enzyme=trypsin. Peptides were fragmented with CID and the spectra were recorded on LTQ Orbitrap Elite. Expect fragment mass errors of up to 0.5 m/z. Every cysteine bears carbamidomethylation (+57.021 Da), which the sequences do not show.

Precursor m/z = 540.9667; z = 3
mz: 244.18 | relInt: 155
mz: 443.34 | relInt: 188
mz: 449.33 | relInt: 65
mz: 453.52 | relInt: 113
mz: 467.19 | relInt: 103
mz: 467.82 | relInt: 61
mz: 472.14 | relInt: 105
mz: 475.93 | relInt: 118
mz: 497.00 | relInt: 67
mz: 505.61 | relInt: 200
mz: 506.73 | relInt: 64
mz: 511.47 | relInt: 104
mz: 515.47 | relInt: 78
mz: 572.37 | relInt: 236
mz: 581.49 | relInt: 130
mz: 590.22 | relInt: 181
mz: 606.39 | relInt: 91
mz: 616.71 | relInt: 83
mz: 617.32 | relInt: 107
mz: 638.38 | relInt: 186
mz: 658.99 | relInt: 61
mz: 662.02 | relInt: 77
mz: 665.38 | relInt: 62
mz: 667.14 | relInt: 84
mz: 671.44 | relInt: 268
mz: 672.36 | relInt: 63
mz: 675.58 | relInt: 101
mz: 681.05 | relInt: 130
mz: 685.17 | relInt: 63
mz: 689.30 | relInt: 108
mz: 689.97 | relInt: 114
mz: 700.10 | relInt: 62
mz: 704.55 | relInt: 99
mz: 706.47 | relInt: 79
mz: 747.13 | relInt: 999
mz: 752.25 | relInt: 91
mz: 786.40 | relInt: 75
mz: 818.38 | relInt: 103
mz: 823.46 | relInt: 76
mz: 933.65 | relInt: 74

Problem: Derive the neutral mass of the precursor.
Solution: 1619.878 Da, calculated as (m/z − 1.00728) × 3.

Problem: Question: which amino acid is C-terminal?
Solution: That is lysine (K).

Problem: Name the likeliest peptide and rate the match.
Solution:
#1 KGLRQGYFVEAQPK: 99%

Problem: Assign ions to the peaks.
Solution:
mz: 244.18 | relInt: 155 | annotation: y(2)
mz: 443.34 | relInt: 188 | annotation: y(4)
mz: 449.33 | relInt: 65 | annotation: ?
mz: 453.52 | relInt: 113 | annotation: ?
mz: 467.19 | relInt: 103 | annotation: ?
mz: 467.82 | relInt: 61 | annotation: ?
mz: 472.14 | relInt: 105 | annotation: ?
mz: 475.93 | relInt: 118 | annotation: b(8)++
mz: 497.00 | relInt: 67 | annotation: ?
mz: 505.61 | relInt: 200 | annotation: ?
mz: 506.73 | relInt: 64 | annotation: ?
mz: 511.47 | relInt: 104 | annotation: ?
mz: 515.47 | relInt: 78 | annotation: ?
mz: 572.37 | relInt: 236 | annotation: y(5)
mz: 581.49 | relInt: 130 | annotation: ?
mz: 590.22 | relInt: 181 | annotation: b(10)++
mz: 606.39 | relInt: 91 | annotation: ?
mz: 616.71 | relInt: 83 | annotation: ?
mz: 617.32 | relInt: 107 | annotation: ?
mz: 638.38 | relInt: 186 | annotation: ?
mz: 658.99 | relInt: 61 | annotation: ?
mz: 662.02 | relInt: 77 | annotation: y(11)++
mz: 665.38 | relInt: 62 | annotation: ?
mz: 667.14 | relInt: 84 | annotation: ?
mz: 671.44 | relInt: 268 | annotation: y(6)
mz: 672.36 | relInt: 63 | annotation: y(6) M+1
mz: 675.58 | relInt: 101 | annotation: ?
mz: 681.05 | relInt: 130 | annotation: ?
mz: 685.17 | relInt: 63 | annotation: ?
mz: 689.30 | relInt: 108 | annotation: b(12)++
mz: 689.97 | relInt: 114 | annotation: ?
mz: 700.10 | relInt: 62 | annotation: ?
mz: 704.55 | relInt: 99 | annotation: ?
mz: 706.47 | relInt: 79 | annotation: ?
mz: 747.13 | relInt: 999 | annotation: y(13)++
mz: 752.25 | relInt: 91 | annotation: ?
mz: 786.40 | relInt: 75 | annotation: b(7)-NH3
mz: 818.38 | relInt: 103 | annotation: y(7)
mz: 823.46 | relInt: 76 | annotation: ?
mz: 933.65 | relInt: 74 | annotation: b(8)-NH3

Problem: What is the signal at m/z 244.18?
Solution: The identity of the m/z 244.18 peak is y(2): the last 2 residues (PK), charge 1+.

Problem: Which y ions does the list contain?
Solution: y2, y4, y5, y6, y7, y11 and y13.

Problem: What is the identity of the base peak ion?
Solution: Ion y(13)++ is the peak at m/z 747.13: the last 13 residues (GLRQGYFVEAQPK), charge 2+.